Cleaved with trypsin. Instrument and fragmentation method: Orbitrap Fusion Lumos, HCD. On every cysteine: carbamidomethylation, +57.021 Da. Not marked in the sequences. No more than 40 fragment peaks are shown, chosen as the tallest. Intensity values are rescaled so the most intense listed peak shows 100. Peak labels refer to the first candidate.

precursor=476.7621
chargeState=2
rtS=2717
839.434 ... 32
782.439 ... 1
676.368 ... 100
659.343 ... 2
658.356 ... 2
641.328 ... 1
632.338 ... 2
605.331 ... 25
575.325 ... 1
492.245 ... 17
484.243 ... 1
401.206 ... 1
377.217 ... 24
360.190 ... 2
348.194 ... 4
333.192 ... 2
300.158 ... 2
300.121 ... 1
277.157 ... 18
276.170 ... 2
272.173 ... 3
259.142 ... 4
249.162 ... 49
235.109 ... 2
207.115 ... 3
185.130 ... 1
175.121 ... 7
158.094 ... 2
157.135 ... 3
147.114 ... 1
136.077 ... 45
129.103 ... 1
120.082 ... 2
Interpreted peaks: y1 +R 175.121 | y2 +T 276.170 | y3 +T 377.217 | y4 +D 492.245 | y5 +L 605.331 | y6 +A 676.368 | y7 +Y 839.434 | b2 +LY 277.157 | b3 +A 348.194 | y1-NH3 158.094 | y3-NH3 360.190 | y6-H2O 658.356 | b6-H2O 659.343 | a2 249.162 | AL-CO internal 157.135 | AL internal 185.130 | YA-CO internal 207.115 | YA internal 235.109 | ALD internal 300.158 | ALDT internal 401.206 | imm(Y) 136.077
Possible sequences:
1. LYALDTTR: 99%
Elemental formula: C42H69N11O14
Calculated monoisotopic mass: 951.5025 Da
Error: +7.4 ppm
Intensity explained: 94%
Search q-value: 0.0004
Residues the ladder does not order: none